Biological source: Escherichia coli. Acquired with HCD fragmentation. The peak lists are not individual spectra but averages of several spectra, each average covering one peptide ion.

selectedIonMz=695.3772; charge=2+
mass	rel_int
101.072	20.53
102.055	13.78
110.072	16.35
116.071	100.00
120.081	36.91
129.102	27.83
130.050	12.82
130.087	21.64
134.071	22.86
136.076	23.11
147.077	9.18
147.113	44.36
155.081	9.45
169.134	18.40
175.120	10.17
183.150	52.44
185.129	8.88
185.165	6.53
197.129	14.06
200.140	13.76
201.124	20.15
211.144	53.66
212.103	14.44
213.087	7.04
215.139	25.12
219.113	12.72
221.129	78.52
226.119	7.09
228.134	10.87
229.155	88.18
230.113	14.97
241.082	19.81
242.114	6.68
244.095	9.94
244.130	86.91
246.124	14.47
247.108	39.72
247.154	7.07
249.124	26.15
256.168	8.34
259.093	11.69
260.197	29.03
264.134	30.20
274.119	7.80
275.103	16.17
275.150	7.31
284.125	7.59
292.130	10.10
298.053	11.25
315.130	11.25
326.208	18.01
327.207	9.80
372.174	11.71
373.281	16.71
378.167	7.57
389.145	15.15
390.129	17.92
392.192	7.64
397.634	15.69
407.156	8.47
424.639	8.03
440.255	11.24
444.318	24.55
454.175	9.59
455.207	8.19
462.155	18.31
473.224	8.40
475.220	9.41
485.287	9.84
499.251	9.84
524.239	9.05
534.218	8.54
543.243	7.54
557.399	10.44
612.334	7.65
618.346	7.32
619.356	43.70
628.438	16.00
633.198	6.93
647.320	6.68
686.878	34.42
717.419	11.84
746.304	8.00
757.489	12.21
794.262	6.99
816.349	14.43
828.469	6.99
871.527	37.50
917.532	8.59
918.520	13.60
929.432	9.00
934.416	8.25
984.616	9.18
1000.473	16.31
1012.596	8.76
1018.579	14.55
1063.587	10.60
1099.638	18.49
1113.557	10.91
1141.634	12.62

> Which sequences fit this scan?
[Acetyl]-SEITSLVTAEAVK
Confidence in the match: 0.99
Other candidates: none close

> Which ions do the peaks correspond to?
  102.055 a1
  129.102 y1-H2O
  130.050 b1
  130.087 y1-NH3
  147.113 y1
  229.155 y2-NH3
  241.082 b2-H2O
  259.093 b2
  372.174 b3
  473.224 b4
  618.346 y6
  717.419 y7
  917.532 y9
  1018.579 y10

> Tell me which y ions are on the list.
y1, y6, y7, y9 and y10.

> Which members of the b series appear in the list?
b1, b2, b3 and b4.

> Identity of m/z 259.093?
The identity of the m/z 259.093 peak is b2: the first 2 residues (SE), charge 1+.